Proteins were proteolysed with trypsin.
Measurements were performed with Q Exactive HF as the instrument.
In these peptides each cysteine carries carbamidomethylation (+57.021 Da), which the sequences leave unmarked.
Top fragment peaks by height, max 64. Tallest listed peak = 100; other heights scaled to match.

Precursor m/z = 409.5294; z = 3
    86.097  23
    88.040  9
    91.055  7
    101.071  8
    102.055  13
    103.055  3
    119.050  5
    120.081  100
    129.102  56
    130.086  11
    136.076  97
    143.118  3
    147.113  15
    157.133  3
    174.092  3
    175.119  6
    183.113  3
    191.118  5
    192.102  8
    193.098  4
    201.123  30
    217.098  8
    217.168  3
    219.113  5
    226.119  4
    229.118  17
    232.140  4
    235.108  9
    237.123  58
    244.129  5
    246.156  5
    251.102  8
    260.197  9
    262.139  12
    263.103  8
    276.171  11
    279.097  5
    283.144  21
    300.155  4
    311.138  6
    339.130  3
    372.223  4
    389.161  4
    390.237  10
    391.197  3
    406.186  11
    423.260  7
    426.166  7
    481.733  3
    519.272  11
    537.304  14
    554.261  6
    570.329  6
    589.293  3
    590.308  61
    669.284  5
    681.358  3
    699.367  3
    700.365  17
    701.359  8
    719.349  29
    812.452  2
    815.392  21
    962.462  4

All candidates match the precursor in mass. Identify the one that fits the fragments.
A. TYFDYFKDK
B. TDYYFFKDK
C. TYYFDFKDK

The answer is A. b and y ions that find a matching peak: 8 for A, 4 for B and 6 for C.

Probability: 99%
Peak assignments: 88.040 (immonium D); 120.081 (immonium F); 129.102 (y1-H2O); 130.086 (y1-NH3); 136.076 (immonium Y); 147.113 (y1); 235.108 (FD-CO internal); 237.123 (a2); 244.129 (y2-H2O); 251.102 (DY-CO internal); 262.139 (y2); 263.103 (FD internal); 276.171 (FK internal); 279.097 (DY internal); 283.144 (YF-CO internal); 311.138 (YF internal); 372.223 (y3-H2O); 390.237 (y3); 391.197 (FKD internal); 426.166 (YFD internal); 481.733 (y7++); 537.304 (y4); 554.261 (y8-H2O++); 700.365 (y5); 815.392 (y6); 962.462 (y7)